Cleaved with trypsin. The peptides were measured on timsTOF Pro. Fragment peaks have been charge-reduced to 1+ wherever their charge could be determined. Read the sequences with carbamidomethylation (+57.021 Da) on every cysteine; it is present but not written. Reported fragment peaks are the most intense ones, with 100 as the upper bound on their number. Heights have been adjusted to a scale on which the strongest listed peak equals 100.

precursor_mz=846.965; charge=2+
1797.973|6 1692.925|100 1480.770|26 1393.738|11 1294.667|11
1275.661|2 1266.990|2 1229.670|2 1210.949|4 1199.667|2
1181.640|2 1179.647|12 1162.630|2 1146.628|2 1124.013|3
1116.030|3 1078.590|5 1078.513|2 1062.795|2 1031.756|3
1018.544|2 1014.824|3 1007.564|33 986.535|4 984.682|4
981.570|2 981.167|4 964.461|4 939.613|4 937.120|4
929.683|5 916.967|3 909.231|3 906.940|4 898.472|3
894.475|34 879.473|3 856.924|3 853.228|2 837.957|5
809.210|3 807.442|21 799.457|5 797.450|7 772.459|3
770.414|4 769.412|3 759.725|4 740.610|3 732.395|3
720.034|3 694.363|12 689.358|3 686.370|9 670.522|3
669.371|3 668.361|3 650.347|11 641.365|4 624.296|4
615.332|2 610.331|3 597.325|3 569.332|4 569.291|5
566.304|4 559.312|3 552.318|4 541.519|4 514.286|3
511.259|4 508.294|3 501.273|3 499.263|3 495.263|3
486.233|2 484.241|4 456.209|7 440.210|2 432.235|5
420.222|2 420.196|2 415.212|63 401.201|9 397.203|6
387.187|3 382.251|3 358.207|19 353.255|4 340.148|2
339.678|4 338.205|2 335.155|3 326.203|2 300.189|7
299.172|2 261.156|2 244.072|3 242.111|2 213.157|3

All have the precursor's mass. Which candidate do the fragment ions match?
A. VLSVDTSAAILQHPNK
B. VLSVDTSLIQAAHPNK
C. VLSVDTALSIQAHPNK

VLSVDTALSIQAHPNK, choice C. The counts of b and y ions that match are 13 for A, 14 for B and 20 for C.

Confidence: near certain
Peak labels: b2 213.157, y2 261.156, b3 300.189, y3 358.207, int. VDTA 387.187, int. DTAL 401.201, int. AHPN 420.196, y4 495.263, b5 514.286, y5 566.304, b6-H2O 597.325, b6 615.332, b13++ 668.361, b7 686.370, y6 694.363, b8 799.457, y7 807.442, precursor-H2O++ 837.957, y8 894.475, b10-H2O 981.570, y9 1007.564, y10 1078.590, y11-NH3 1162.630, y11 1179.647, b12-NH3 1181.640, y12 1294.667, y13 1393.738, y14 1480.770, precursor 1692.925